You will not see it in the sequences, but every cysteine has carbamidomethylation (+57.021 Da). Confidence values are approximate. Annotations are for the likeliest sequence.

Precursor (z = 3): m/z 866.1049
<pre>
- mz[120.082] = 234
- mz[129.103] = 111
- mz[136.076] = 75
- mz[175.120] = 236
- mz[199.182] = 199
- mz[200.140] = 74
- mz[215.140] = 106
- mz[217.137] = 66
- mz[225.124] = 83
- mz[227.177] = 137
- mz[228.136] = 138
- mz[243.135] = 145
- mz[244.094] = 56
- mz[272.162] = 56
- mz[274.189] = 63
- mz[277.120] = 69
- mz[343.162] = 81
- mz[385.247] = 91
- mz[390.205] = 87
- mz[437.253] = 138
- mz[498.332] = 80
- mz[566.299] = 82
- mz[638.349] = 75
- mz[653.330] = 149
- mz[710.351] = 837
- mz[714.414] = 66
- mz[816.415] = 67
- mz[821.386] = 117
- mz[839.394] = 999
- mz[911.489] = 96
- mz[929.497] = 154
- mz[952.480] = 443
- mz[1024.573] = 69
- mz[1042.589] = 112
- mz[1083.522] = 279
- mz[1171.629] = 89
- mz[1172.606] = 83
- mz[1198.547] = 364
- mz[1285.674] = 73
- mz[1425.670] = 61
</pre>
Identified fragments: 175.120 [y1 +R] | 274.189 [y2 +V] | 437.253 [y3 +Y] | 566.299 [y4 +E] | 653.330 [y5 +S] | 710.351 [y6 +G] | 839.394 [y7 +E] | 952.480 [y8 +I] | 1083.522 [y9 +M] | 1198.547 [y10 +D] | 1425.670 [y12 +NL] | 227.177 [b2 +IL] | 385.247 [b4 +TG] | 498.332 [b5 +L] | 714.414 [b7 +TD] | 929.497 [b9 +SQ] | 1042.589 [b10 +L] | 1171.629 [b11 +E] | 1285.674 [b12 +N] | 821.386 [y7-H2O] | 911.489 [b9-H2O] | 1024.573 [b10-H2O] | 199.182 [a2] | 200.140 [int(NL-CO)] | 215.140 [int(LT)] | 225.124 [int(LE-H2O)] | 228.136 [int(NL)] | 243.135 [int(LE)] | 244.094 [int(EN)] | 272.162 [int(LTG)] | 343.162 [int(NLD)] | 136.076 [Imm-Y]
Candidate: ILTGLTDSQLENLDMIEGSEYVR
Assignment confidence: very strong
Also possible: nothing close
Molecular formula: C111H182N28O41S | Share of listed intensity explained: 88% | Neutral mass: 2595.293 Da | Stretches of unproven order: T3-G4, T6-D7, S8-Q9

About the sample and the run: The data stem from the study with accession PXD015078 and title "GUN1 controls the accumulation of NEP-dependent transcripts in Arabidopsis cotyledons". The sample was taken from Arabidopsis thaliana. Recorded for this sample: strain: Col-0; genotype: wild type; material: seedlings (cotyledons); treatment: none (no lincomycin); time: 6 days after sowing; extract: soluble protein fraction. Digestion of the proteins employed trypsin. Source instrument: Q Exactive.